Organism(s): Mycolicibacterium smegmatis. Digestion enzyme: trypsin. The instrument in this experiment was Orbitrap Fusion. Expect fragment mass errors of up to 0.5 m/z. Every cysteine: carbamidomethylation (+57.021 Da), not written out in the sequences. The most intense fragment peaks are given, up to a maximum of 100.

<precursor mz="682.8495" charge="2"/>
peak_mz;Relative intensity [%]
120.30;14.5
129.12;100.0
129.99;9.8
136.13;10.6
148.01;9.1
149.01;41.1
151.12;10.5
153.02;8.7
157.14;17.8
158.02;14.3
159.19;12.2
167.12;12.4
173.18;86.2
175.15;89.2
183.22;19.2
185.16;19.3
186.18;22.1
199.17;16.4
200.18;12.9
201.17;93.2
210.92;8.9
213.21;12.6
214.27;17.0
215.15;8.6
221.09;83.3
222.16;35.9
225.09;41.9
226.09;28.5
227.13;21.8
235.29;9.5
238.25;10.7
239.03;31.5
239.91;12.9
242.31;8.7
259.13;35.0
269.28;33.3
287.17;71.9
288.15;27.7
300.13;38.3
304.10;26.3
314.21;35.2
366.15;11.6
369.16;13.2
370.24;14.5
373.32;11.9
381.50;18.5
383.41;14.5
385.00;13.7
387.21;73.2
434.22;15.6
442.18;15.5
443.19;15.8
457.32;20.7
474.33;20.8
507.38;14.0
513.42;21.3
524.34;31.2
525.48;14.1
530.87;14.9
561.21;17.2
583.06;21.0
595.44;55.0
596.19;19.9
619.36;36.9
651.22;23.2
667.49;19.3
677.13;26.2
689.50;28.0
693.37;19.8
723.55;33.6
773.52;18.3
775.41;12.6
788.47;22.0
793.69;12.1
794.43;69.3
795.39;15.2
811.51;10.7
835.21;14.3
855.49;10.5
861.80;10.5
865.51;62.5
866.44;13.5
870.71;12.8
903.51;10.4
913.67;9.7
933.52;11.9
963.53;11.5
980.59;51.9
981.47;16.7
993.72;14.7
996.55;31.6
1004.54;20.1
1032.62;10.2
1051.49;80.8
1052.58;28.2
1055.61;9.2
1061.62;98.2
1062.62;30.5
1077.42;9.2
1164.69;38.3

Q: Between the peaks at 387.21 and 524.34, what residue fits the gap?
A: The observed gap, 137.13, agrees with the residue mass of histidine (H), 137.06.

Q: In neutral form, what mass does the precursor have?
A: A neutral mass of 1363.684 Da follows from (m/z − 1.00728) × 2.

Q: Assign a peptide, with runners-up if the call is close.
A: SLLADAAQAHPDR (0.99)

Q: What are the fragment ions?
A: 157.14 -> y1-H2O, 173.18 -> a2, 175.15 -> y1, 183.22 -> b2-H2O, 201.17 -> b2, 314.21 -> b3, 370.24 -> y3-NH3, 387.21 -> y3, 524.34 -> y4, 525.48 -> y4 isotope, 583.06 -> y11++, 595.44 -> y5, 723.55 -> y6, 794.43 -> y7, 795.39 -> y7 isotope, 865.51 -> y8, 866.44 -> y8 isotope, 980.59 -> y9, 981.47 -> y9 isotope, 1051.49 -> y10, 1052.58 -> y10 isotope, 1164.69 -> y11

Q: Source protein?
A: Long-chain-fatty-acid--CoA ligase FadD13 (MSMEG_4112, A0QZQ6), residues 41 to 53; it is shared, with other genes numbering 1.

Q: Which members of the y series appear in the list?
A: y1, y3, y4, y5, y6, y7, y8, y9, y10 and y11.